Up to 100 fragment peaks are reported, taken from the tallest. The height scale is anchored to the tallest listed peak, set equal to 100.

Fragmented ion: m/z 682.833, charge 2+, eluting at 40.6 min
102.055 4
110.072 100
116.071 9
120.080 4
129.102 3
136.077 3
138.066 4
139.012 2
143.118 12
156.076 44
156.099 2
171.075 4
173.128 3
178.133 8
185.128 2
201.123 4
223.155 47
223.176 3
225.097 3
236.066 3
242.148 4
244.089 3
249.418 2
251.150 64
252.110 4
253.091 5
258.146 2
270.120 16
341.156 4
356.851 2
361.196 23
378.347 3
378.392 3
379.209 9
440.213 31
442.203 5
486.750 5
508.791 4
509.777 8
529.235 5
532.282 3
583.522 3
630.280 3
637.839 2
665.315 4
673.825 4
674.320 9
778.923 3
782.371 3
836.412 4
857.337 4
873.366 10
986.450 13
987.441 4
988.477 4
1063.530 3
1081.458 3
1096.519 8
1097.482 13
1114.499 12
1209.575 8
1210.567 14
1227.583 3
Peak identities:
110.072  H immonium
251.150  b2
223.155  a2
156.076  y1
361.196  b3-H2O
270.120  y2
1210.567  y11-NH3
986.450  y9
1097.482  y10-NH3
1114.499  y10
873.366  y8
674.320  precursor-NH3++
379.209  b3
1209.575  b11
442.203  y4
529.235  y5
253.091  y2-NH3
673.825  precursor-H2O++
252.110  y2-H2O
341.156  y3
138.066  y1-H2O
242.148  internal LQ
836.412  b7
102.055  E immonium
1227.583  y11
630.280  y6
Peptide candidates:
1. HLQLNETSTANH [99%]
PTMs: none
Intensity explained: 71%
Backbone bonds with an ion: 10 of 11
Species: Homo sapiens
Residues the ladder does not order: N5-E6

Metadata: This sample is of Homo sapiens origin. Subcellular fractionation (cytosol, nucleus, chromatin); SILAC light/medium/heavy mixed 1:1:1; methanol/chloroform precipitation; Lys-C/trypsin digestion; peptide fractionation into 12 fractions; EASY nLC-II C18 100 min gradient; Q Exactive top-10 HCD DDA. Conditions of this sample: material: cultured cells; method: SILAC triplex (light, medium, heavy), Q Exactive HCD DDA; mixed cell types: embryonic stem cells, embryonic stem cell-derived MSC, bone marrow-derived MSC; extract: chromatin-bound protein fraction; fraction: 6. Peptides were fragmented with HCD.